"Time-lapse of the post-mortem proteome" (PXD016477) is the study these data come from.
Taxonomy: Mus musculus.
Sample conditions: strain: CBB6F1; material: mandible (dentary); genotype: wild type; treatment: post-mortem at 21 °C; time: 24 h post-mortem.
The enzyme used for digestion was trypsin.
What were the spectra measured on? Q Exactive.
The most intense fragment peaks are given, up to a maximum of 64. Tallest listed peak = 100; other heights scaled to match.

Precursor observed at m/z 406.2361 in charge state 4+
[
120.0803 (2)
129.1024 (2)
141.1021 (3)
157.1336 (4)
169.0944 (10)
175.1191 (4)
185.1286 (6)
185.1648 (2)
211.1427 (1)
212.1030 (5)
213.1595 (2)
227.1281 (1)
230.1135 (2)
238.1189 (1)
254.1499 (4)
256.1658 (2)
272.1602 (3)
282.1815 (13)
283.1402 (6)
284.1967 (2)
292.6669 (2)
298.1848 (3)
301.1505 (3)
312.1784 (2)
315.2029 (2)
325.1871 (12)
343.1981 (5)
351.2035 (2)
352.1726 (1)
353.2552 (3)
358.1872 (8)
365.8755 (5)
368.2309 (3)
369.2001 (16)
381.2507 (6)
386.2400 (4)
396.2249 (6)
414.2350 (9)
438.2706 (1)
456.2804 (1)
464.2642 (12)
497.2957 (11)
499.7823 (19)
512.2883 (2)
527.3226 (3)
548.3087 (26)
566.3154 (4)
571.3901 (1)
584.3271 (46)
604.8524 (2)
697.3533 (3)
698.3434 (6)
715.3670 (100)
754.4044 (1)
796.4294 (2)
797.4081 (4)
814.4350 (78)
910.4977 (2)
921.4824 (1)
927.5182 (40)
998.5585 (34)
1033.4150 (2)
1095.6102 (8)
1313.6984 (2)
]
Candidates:
* LAASALPALVMSKGHR - high
Formula: C71H124N22O19S
Theoretical neutral mass: 1620.9134 Da
Precursor mass error: +1.2 ppm
Explained intensity: 92%
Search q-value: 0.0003
Species: Mus musculus
Neutral mass: 1620.915 Da
Residues the ladder does not order: L1-A2
Annotated peaks:
[
120.0803 (2) ?
129.1024 (2) ?
141.1021 (3) ?
157.1336 (4) a2
169.0944 (10) ?
175.1191 (4) y1
185.1286 (6) b2
185.1648 (2) int. LV-CO
211.1427 (1) int. LP
212.1030 (5) int. AAS-H2O
213.1595 (2) int. LV
227.1281 (1) ?
230.1135 (2) int. AAS
238.1189 (1) ?
254.1499 (4) int. SAL-H2O
256.1658 (2) b3
272.1602 (3) int. SAL
282.1815 (13) int. ALP
283.1402 (6) ?
284.1967 (2) int. ALV
292.6669 (2) y5²⁺
298.1848 (3) ?
301.1505 (3) int. AASA
312.1784 (2) y2
315.2029 (2) a4
325.1871 (12) b4-H2O
343.1981 (5) b4
351.2035 (2) ?
352.1726 (1) y3-NH3
353.2552 (3) ?
358.1872 (8) y6²⁺
365.8755 (5) y10³⁺
368.2309 (3) ?
369.2001 (16) y3
381.2507 (6) int. PALV
386.2400 (4) a5
396.2249 (6) b5-H2O
414.2350 (9) b5
438.2706 (1) ?
456.2804 (1) ?
464.2642 (12) y8²⁺
497.2957 (11) y4
499.7823 (19) y9²⁺
512.2883 (2) int. PALVM
527.3226 (3) b6
548.3087 (26) y10²⁺
566.3154 (4) y5-H2O
571.3901 (1) ?
584.3271 (46) y5
604.8524 (2) y11²⁺
697.3533 (3) y6-H2O
698.3434 (6) y6-NH3
715.3670 (100) y6
754.4044 (1) ?
796.4294 (2) y7-H2O
797.4081 (4) y7-NH3
814.4350 (78) y7
910.4977 (2) y8-NH3
921.4824 (1) ?
927.5182 (40) y8
998.5585 (34) y9
1033.4150 (2) ?
1095.6102 (8) y10
1313.6984 (2) ?
]